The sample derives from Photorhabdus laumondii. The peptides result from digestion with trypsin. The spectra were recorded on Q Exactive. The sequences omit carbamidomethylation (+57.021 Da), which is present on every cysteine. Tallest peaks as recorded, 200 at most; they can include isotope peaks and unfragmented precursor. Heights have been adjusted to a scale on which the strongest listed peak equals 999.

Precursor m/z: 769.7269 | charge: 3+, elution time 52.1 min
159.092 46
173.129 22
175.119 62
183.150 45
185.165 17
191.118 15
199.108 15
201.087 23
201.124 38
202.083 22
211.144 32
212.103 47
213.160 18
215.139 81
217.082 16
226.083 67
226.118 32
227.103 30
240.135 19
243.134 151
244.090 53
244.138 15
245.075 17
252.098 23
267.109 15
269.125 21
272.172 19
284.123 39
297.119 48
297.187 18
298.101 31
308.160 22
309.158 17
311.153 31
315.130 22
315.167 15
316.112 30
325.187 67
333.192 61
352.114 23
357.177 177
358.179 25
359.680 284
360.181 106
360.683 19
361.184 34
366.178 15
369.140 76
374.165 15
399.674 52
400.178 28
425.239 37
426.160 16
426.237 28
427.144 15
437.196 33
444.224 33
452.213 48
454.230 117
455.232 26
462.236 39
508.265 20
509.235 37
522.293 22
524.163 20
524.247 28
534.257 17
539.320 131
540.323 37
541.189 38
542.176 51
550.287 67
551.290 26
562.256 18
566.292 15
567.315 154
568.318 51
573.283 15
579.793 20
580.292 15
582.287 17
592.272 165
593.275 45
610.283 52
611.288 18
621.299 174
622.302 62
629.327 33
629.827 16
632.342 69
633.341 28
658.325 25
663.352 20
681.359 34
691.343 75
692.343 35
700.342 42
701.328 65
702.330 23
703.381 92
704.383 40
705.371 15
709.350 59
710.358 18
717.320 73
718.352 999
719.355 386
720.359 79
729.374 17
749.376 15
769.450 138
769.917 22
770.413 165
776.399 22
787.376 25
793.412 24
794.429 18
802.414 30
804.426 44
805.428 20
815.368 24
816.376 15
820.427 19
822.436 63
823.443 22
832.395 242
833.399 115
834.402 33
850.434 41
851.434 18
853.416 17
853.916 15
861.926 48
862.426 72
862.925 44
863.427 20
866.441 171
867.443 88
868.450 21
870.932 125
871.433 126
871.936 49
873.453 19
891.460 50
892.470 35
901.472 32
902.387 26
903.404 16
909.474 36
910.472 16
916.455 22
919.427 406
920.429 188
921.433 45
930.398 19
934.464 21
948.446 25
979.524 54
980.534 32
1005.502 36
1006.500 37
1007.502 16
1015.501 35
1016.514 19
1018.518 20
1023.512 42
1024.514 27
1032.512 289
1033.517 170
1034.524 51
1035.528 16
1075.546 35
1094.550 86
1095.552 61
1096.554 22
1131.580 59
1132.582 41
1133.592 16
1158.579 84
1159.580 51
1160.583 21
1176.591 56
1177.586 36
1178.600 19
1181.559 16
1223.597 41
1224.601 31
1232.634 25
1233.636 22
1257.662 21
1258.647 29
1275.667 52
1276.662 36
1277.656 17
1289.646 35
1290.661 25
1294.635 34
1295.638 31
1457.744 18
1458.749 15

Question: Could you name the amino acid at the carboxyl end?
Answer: R = arginine.

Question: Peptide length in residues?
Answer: It contains 22 residues.

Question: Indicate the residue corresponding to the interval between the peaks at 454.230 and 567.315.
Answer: Taking the difference yields 113.085, in agreement with leucine or isoleucine (L/I), residue mass 113.084.

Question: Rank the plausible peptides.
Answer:
#1 LENPLPEGPAGTVLSNPPYGER: high

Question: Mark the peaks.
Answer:
- 173.129: int(TV-CO)
- 175.119: y1
- 183.150: int(PL-CO)
- 185.165: int(VL-CO)
- 199.108: int(PE-CO)
- 201.124: int(TV)
- 202.083: int(SN)
- 211.144: int(PL)
- 212.103: int(NP)
- 213.160: int(VL)
- 215.139: a2
- 226.083: int(EN-H2O)
- 226.118: int(GPA)
- 227.103: int(PE)
- 243.134: b2
- 244.090: int(EN)
- 244.138: b2 M+1
- 284.123: int(PEG)
- 309.158: int(NPP)
- 311.153: y5++
- 315.167: int(LSN)
- 325.187: int(NPL)
- 357.177: b3
- 358.179: int(PPY)
- 359.680: y6++
- 360.181: y6++ M+1
- 360.683: y6++ M+2
- 426.237: a4
- 452.213: int(PEGPA)
- 454.230: b4
- 455.232: b4 M+1
- 509.235: int(PEGPAG)
- 524.247: y4
- 539.320: a5
- 540.323: a5 M+1
- 550.287: b5-NH3
- 551.290: b5-NH3 M+1
- 566.292: y10++
- 567.315: b5
- 568.318: b5 M+1
- 621.299: y5
- 622.302: y5 M+1
- 700.342: y6-H2O
- 701.328: y6-NH3
- 702.330: y6-NH3 M+1
- 718.352: y6
- 719.355: y6 M+1
- 720.359: y6 M+2
- 729.374: y14++
- 749.376: y15-NH3++
- 793.412: b7
- 815.368: y7-NH3
- 816.376: y7-NH3 M+1
- 822.436: a8
- 823.443: a8 M+1
- 832.395: y7
- 833.399: y7 M+1
- 834.402: y7 M+2
- 850.434: b8
- 851.434: b8 M+1
- 861.926: y17-H2O++
- 862.426: y17-NH3++
- 862.925: y17-NH3++ M+1
- 863.427: y17-NH3++ M+2
- 870.932: y17++
- 871.433: y17++ M+1
- 871.936: y17++ M+2
- 919.427: y8
- 920.429: y8 M+1
- 921.433: y8 M+2
- 1018.518: b10
- 1032.512: y9
- 1033.517: y9 M+1
- 1034.524: y9 M+2
- 1035.528: y9 M+3
- 1075.546: b11
- 1131.580: y10
- 1132.582: y10 M+1
- 1133.592: y10 M+2
- 1158.579: b12-H2O
- 1159.580: b12-H2O M+1
- 1160.583: b12-H2O M+2
- 1176.591: b12
- 1177.586: b12 M+1
- 1178.600: b12 M+2
- 1232.634: y11
- 1233.636: y11 M+1
- 1275.667: b13
- 1276.662: b13 M+1
- 1277.656: b13 M+2
- 1289.646: y12
- 1290.661: y12 M+1
- 1457.744: y14
- 1458.749: y14 M+1

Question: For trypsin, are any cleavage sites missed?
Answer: Missed sites: 0.

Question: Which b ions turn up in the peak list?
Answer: b2, b3, b4, b5, b7, b8, b10, b11, b12 and b13.

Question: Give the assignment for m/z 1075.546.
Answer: The signal at m/z 1075.546 corresponds to b11, namely the first 11 residues (LENPLPEGPAG), charge 1+.

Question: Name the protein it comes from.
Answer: Ribosomal RNA large subunit methyltransferase K/L (rlmL, Q7N612), residues 294 to 315.